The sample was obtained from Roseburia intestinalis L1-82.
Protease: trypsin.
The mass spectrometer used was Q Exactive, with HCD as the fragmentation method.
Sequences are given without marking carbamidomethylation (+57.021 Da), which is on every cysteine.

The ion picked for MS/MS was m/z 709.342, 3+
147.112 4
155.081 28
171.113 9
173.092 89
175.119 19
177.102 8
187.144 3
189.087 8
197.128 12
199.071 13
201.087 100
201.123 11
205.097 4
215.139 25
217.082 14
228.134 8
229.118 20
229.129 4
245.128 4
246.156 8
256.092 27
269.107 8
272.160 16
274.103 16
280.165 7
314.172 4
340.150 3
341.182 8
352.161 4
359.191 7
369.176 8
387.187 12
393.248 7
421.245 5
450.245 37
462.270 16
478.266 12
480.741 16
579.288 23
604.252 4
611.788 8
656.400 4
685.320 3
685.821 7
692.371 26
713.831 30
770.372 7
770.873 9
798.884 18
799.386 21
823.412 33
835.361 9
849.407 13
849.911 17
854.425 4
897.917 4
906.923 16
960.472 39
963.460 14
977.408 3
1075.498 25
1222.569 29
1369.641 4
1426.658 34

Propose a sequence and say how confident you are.
AEIDTGIGFFDHMLEGFAR - secure

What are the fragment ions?
171.113 [internal GI], 173.092 [a2], 175.119 [y1], 177.102 [internal GF-CO], 189.087 [internal DT-CO], 199.071 [internal DT-H2O], 201.087 [b2], 201.123 [internal ID-CO], 205.097 [internal GF], 217.082 [internal DT], 228.134 [internal GIG], 229.118 [internal ID], 229.129 [y2-NH3], 246.156 [y2], 256.092 [internal DTG-H2O], 269.107 [internal HM], 272.160 [internal TGI], 274.103 [internal DTG], 314.172 [b3], 387.187 [internal IDTG], 450.245 [y4], 480.741 [y8++], 579.288 [y5], 611.788 [y10++], 685.320 [y11++], 692.371 [y6], 713.831 [y12++], 770.372 [y13++], 770.873 [y13++ 13C], 798.884 [y14++], 799.386 [y14++ 13C], 823.412 [y7], 849.407 [y15++], 849.911 [y15++ 13C], 897.917 [y16-H2O++], 906.923 [y16++], 960.472 [y8], 963.460 [y17++], 1075.498 [y9], 1222.569 [y10], 1369.641 [y11], 1426.658 [y12]

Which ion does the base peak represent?
Identity of m/z 201.087: b2 - the first 2 residues (AE), charge 1+.

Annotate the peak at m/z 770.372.
m/z 770.372 is y13++: the last 13 residues (IGFFDHMLEGFAR), charge 2+.

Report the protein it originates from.
Imidazoleglycerol-phosphate dehydratase (hisB, C7G7R9), residues 45 to 63.

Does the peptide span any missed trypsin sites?
Count: 0.